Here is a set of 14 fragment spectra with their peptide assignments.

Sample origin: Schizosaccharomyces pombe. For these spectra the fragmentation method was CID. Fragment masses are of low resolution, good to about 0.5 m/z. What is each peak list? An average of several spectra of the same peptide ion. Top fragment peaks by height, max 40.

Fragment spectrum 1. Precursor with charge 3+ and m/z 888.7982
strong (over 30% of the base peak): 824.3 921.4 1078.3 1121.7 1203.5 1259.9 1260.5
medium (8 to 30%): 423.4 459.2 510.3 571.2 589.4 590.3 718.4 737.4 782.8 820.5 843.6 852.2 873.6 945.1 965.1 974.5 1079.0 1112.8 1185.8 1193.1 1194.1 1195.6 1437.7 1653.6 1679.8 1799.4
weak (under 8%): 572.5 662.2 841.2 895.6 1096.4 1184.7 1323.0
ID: QM(ox)SLLEPAPISSAVDTLASNISYIK [0.90]
Protein match: Midasin (mdn1, O94248); Position in protein: 2116-2140; Organism: Schizosaccharomyces pombe
Assignments:
ion	m/z
y3	423.4
b4-NH3	459.2
y4	510.3
b5-H2O	571.2
b5-NH3	572.5
b5	589.4
b6	718.4
y6	737.4
y7	824.3
y16++	841.2
y8	895.6
b18++	921.4
y19++	974.5
b21++	1078.3
b10	1096.4
b22-H2O++	1112.8
b22++	1121.7
b23-H2O++	1194.1
y23++	1195.6
b23++	1203.5
b24++	1259.9

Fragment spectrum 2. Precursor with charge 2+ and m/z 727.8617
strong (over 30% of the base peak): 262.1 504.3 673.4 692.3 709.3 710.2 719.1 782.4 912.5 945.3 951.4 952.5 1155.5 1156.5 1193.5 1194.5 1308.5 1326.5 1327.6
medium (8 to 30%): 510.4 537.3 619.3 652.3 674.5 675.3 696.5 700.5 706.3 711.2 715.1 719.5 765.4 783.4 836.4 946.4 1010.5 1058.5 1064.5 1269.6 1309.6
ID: KGNPIYYDLEDK [0.99]
Protein match: Probable serine hydroxymethyltransferase, cytosolic (SPAC24C9.12c, O13972); Position in protein: 265-276; Organism: Schizosaccharomyces pombe
Assignments:
ion	m/z
y2	262.1
y4	504.3
b5	510.4
y5	619.3
b6	673.4
parent-H2O++	719.1
y6-NH3	765.4
y6	782.4
y6 M+1	783.4
b7	836.4
y7	945.3
y7 M+1	946.4
b8	951.4
b8 M+1	952.5
y8	1058.5
b9	1064.5
y9	1155.5
y9 M+1	1156.5
b10	1193.5
b10 M+1	1194.5
y10	1269.6
b11	1308.5
b11 M+1	1309.6
y11	1326.5
y11 M+1	1327.6

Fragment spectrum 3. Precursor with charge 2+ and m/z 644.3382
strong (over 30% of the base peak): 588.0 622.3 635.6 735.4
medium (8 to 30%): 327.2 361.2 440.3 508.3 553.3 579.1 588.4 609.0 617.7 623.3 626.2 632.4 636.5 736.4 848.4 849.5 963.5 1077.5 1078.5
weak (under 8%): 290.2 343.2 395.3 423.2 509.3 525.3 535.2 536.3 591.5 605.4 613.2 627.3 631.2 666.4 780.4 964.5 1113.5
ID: LPNDLLNFADR [0.99]
Protein match: Putative glutamate--cysteine ligase regulatory subunit (SPCC737.06c, O94246); Position in protein: 211-221; Organism: Schizosaccharomyces pombe
Assignments:
ion	m/z
y2	290.2
y3-H2O	343.2
y3	361.2
b4-NH3	423.2
b4	440.3
y4	508.3
y4 M+1	509.3
a5	525.3
b5-H2O	535.2
b5-NH3	536.3
b5	553.3
y10++	588.0
y5-NH3	605.4
y5	622.3
y5 M+1	623.3
parent-H2O++	635.6
b6	666.4
y6	735.4
y6 M+1	736.4
b7	780.4
y7	848.4
y7 M+1	849.5
y8	963.5
y8 M+1	964.5
y9	1077.5
y9 M+1	1078.5
b10	1113.5

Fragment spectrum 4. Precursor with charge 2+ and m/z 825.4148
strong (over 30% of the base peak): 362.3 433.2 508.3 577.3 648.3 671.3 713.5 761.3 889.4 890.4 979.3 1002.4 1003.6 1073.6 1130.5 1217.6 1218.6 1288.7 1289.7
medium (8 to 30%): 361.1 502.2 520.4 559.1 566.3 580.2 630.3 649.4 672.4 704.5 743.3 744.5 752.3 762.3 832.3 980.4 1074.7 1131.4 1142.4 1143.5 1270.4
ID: Q(pyro)LHASGALAFYFWR [0.99]
Protein match: Probable NADH-ubiquinone oxidoreductase C3A11.07, mitochondrial (SPAC3A11.07, O14121); Position in protein: 505-518; Organism: Schizosaccharomyces pombe
Assignments:
ion	m/z
y2	361.1
b3	362.3
b4	433.2
b5-H2O	502.2
y3	508.3
b5	520.4
b6-H2O	559.1
b6	577.3
b7-H2O	630.3
b7	648.3
b7 M+1	649.4
y4	671.3
y4 M+1	672.4
y12-H2O++	704.5
y12++	713.5
b8-H2O	743.3
b8	761.3
b8 M+1	762.3
b9	832.3
y6	889.4
y6 M+1	890.4
b10	979.3
b10 M+1	980.4
y7	1002.4
y7 M+1	1003.6
y8	1073.6
y8 M+1	1074.7
y9	1130.5
y9 M+1	1131.4
b11	1142.4
b11 M+1	1143.5
y10	1217.6
y10 M+1	1218.6
y11	1288.7

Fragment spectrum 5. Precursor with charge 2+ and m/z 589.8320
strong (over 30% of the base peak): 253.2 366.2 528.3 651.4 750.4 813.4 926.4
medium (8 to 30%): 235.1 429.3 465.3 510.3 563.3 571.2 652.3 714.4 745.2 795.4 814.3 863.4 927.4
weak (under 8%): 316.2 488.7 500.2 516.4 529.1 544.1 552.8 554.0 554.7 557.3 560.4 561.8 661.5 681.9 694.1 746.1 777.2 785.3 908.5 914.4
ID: SDILVWVLPH [0.99]
Protein match: Glycerol-3-phosphate dehydrogenase [NAD(+)] 2 (gpd2, Q09845); Position in protein: 112-121; Organism: Schizosaccharomyces pombe
Assignments:
ion	m/z
y2-H2O	235.1
y2	253.2
b3	316.2
y3	366.2
b4	429.3
y4	465.3
y8++	488.7
b5-H2O	510.3
b5	528.3
y5	651.4
y5 M+1	652.3
b6	714.4
y6	750.4
b7-H2O	795.4
b7	813.4
b7 M+1	814.3
y7	863.4
b8-H2O	908.5
b8	926.4
b8 M+1	927.4

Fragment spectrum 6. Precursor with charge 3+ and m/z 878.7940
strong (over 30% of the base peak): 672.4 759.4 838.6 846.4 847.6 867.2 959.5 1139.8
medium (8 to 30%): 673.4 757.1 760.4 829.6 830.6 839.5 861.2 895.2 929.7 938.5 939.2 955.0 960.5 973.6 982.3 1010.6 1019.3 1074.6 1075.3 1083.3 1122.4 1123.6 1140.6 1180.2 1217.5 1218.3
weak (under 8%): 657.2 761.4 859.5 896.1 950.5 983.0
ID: LSGVLQQRPEFEQYISSPWLTR [0.99]
Protein match: ATP synthase subunit 5, mitochondrial (atp5, O74479); Position in protein: 67-88; Organism: Schizosaccharomyces pombe
Assignments:
ion	m/z
y5	672.4
y5 M+1	673.4
b13++	757.1
y6	759.4
y6 M+1	760.4
b14-H2O++	829.6
b14++	838.6
y7	846.4
y7 M+1	847.6
b15++	895.2
b16-H2O++	929.7
b16++	938.5
y15++	955.0
y8	959.5
y8 M+1	960.5
b17++	982.3
y16++	1019.3
y17++	1083.3
y18++	1139.8
b20++ or y19-H2O++	1180.2
y20++	1217.5

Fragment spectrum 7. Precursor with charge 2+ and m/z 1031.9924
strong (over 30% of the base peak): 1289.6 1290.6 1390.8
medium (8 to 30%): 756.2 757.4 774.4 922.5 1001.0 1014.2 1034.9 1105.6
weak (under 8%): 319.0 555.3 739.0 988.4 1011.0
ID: SNPDTSATPSAPTESTTVATK [0.90]
Protein match: Adhesion defective protein 2 (adn2, O94619); Position in protein: 669-689; Organism: Schizosaccharomyces pombe
Assignments:
ion	m/z
y3	319.0
b8-H2O	756.2
b8	774.4
y19-H2O++	922.5
y20++	988.4
y10	1034.9
y11	1105.6
y13	1289.6
y13 M+1	1290.6
y14	1390.8

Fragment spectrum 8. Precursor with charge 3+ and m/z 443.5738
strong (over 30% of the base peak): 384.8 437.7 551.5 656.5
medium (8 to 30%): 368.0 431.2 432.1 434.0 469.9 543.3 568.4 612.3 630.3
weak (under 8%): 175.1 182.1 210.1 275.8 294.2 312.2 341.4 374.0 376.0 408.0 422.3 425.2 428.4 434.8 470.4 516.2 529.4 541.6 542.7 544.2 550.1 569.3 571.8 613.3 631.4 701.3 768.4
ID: QVYGISLQQHR [0.99]
Protein match: Bifunctional purine biosynthesis protein ade10 (ade10, O74928); Position in protein: 372-382; Organism: Schizosaccharomyces pombe
Assignments:
ion	m/z
y1	175.1
b2-H2O	210.1
y2-H2O	294.2
y2	312.2
y5++	341.4
y9+++	368.0
y6++	384.8
y3-H2O	422.3
b4-NH3	431.2
parent-H2O+++	437.7
y8++	469.9
b5-H2O	543.3
y9++	551.5
y4	568.4
y4 M+1	569.3
b6-H2O	630.3
b6-H2O M+1	631.4
y6	768.4

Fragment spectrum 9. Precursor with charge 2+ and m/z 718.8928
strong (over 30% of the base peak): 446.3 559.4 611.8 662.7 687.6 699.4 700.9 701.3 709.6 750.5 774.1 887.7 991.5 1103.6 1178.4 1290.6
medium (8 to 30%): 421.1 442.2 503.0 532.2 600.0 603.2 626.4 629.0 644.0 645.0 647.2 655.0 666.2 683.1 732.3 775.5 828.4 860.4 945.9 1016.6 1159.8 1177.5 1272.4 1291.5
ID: SFVSEISQIWLK [0.99]
Protein match: Uncharacterized protein C119.16c (SPBC119.16c, O42907); Position in protein: 403-414; Organism: Schizosaccharomyces pombe
Assignments:
ion	m/z
b4	421.1
y3	446.3
b5-H2O	532.2
y4	559.4
y5	687.6
parent-H2O++	709.6
b7-H2O	732.3
b7	750.5
b8-H2O	860.4
y7	887.7
b9	991.5
y8	1016.6
y9	1103.6
b10	1177.5
b11	1290.6
b11 M+1	1291.5

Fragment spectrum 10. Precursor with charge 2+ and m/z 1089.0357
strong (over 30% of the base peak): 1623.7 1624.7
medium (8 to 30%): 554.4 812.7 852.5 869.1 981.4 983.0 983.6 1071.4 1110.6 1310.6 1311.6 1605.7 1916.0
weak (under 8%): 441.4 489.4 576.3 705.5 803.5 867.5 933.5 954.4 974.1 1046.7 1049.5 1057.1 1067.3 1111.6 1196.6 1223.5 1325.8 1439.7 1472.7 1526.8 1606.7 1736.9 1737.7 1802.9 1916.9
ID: IVVELPSESIEEM(ox)ESNLSR [0.99]
Protein match: Adenylate kinase isoenzyme 6 homolog (fap7, Q9UU88); Position in protein: 145-163; Organism: Schizosaccharomyces pombe
Assignments:
ion	m/z
b4	441.4
y4	489.4
b5	554.4
y5	576.3
y6	705.5
y14-H2O++	803.5
y14++	812.7
y7	852.5
b8	867.5
y15++	869.1
y16++	933.5
b9	954.4
y17-H2O++	974.1
y8	981.4
y17++	983.0
b10-H2O	1049.5
y9	1110.6
y9 M+1	1111.6
b11	1196.6
y10	1223.5
y11	1310.6
y11 M+1	1311.6
b12	1325.8
y12	1439.7
b13	1472.7
y13	1526.8
y14-H2O	1605.7
y14	1623.7
y14 M+1	1624.7
y15	1736.9
b16	1802.9
b17	1916.0
b17 M+1	1916.9

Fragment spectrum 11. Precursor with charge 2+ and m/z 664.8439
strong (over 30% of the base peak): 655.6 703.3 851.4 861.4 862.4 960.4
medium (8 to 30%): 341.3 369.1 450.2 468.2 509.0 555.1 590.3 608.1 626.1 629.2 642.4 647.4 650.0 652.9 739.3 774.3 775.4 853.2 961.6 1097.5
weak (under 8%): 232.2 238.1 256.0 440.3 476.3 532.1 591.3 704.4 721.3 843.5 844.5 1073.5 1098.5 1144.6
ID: PSALVSALNEDGR [0.99]
Protein match: Sulfate adenylyltransferase (sua1, P78937); Position in protein: 406-418; Organism: Schizosaccharomyces pombe
Assignments:
ion	m/z
y2	232.2
b3-H2O	238.1
b3	256.0
a4	341.3
b4	369.1
a5	440.3
b5-H2O	450.2
b5	468.2
y4	476.3
b6	555.1
y5	590.3
y5 M+1	591.3
b7	626.1
parent-H2O++	655.6
y6	703.3
y6 M+1	704.4
b8-H2O	721.3
b8	739.3
y7	774.3
y7 M+1	775.4
y8-H2O	843.5
b9	853.2
y8	861.4
y8 M+1	862.4
y9	960.4
y9 M+1	961.6
y10	1073.5
b11	1097.5
b11 M+1	1098.5
y11	1144.6

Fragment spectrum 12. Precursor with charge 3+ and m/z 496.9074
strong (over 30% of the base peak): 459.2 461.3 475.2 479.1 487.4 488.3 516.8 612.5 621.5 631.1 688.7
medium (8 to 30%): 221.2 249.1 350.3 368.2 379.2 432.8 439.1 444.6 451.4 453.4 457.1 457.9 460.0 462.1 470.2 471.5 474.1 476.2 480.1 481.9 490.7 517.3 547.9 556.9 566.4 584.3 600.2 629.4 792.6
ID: LDEVDGPHPPAEGR [0.90]
Protein match: Uncharacterized MFS-type transporter PB1E7.08c (SPAPB1E7.08c, Q9C101); Position in protein: 106-119; Organism: Schizosaccharomyces pombe
Assignments:
ion	m/z
b4	457.1
y9++	459.2
y10++	516.8
y11++	566.4
b12++ or b6	629.4
y12++	631.1
y13++	688.7

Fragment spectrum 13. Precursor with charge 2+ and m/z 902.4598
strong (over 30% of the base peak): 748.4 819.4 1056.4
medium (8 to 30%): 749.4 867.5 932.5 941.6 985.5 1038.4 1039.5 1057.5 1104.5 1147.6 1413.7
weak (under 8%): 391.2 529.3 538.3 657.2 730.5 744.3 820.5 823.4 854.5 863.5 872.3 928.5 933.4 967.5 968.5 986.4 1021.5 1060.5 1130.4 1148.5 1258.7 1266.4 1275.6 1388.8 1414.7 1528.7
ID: SAQELQSQLAPLFDEK [0.99]
Protein match: Glucose-6-phosphate 1-dehydrogenase (zwf1, O00091); Position in protein: 163-178; Organism: Schizosaccharomyces pombe
Assignments:
ion	m/z
y3	391.2
b5	529.3
y4	538.3
b6	657.2
y6-H2O	730.5
b7	744.3
y6	748.4
y6 M+1	749.4
y7	819.4
y7 M+1	820.5
y14++	823.4
b8-H2O	854.5
b8	872.3
y8	932.5
y8 M+1	933.4
b9-H2O	967.5
b9	985.5
b9 M+1	986.4
b10-H2O	1038.4
b10	1056.4
b10 M+1	1057.5
y9	1060.5
y10	1147.6
y10 M+1	1148.5
y11-NH3	1258.7
y11	1275.6
y12	1388.8
b13	1413.7
b13 M+1	1414.7
b14	1528.7

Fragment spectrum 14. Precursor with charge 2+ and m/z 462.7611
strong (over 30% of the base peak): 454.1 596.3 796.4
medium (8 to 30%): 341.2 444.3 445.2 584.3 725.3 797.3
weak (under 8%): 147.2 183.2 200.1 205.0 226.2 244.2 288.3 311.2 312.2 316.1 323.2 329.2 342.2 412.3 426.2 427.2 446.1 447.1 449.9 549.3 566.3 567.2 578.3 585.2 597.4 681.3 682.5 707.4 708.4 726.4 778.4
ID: KAEPSAPPK [0.99]
Protein match: Uncharacterized protein C17H9.07 (SPAC17H9.07, O13804); Position in protein: 101-109; Organism: Schizosaccharomyces pombe
Assignments:
ion	m/z
b2-NH3	183.2
b2	200.1
y2-H2O	226.2
y2	244.2
b3-H2O	311.2
y3-H2O	323.2
b3	329.2
y3	341.2
b4	426.2
parent-H2O++	454.1
b6-H2O	566.3
y6-H2O	578.3
b6	584.3
b6 M+1	585.2
y6	596.3
y6 M+1	597.4
b7	681.3
y7-H2O	707.4
y7	725.3
y7 M+1	726.4
y8	796.4
y8 M+1	797.3